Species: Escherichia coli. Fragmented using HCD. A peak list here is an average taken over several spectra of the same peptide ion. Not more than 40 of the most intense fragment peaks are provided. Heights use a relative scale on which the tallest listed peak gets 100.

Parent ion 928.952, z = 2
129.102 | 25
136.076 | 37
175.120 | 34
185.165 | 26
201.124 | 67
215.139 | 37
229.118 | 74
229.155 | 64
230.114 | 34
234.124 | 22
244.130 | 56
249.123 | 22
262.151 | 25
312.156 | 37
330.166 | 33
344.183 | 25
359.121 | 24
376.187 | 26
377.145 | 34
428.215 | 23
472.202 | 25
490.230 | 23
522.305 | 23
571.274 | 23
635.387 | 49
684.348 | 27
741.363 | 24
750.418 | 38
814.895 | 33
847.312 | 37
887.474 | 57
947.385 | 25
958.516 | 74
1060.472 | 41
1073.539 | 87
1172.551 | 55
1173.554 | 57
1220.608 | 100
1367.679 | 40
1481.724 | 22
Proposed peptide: IDFNFFDAHDLFISR
Assignment confidence: 99%
Also possible: none
Modified residues: none
Backbone bonds with an ion: 12 of 14
Annotated peaks:
129.102 | 25 <none>
136.076 | 37 <none>
175.120 | 34 <y1>
185.165 | 26 <none>
201.124 | 67 <a2>
215.139 | 37 <none>
229.118 | 74 <b2>
229.155 | 64 <none>
230.114 | 34 <none>
234.124 | 22 <none>
244.130 | 56 <none>
249.123 | 22 <none>
262.151 | 25 <y2>
312.156 | 37 <none>
330.166 | 33 <none>
344.183 | 25 <none>
359.121 | 24 <none>
376.187 | 26 <b3>
377.145 | 34 <internal DFN>
428.215 | 23 <none>
472.202 | 25 <none>
490.230 | 23 <b4>
522.305 | 23 <y4>
571.274 | 23 <none>
635.387 | 49 <y5>
684.348 | 27 <y11^2>
741.363 | 24 <y12^2>
750.418 | 38 <y6>
814.895 | 33 <y13^2>
847.312 | 37 <none>
887.474 | 57 <y7>
947.385 | 25 <none>
958.516 | 74 <y8>
1060.472 | 41 <none>
1073.539 | 87 <y9>
1172.551 | 55 <none>
1173.554 | 57 <none>
1220.608 | 100 <y10>
1367.679 | 40 <y11>
1481.724 | 22 <y12>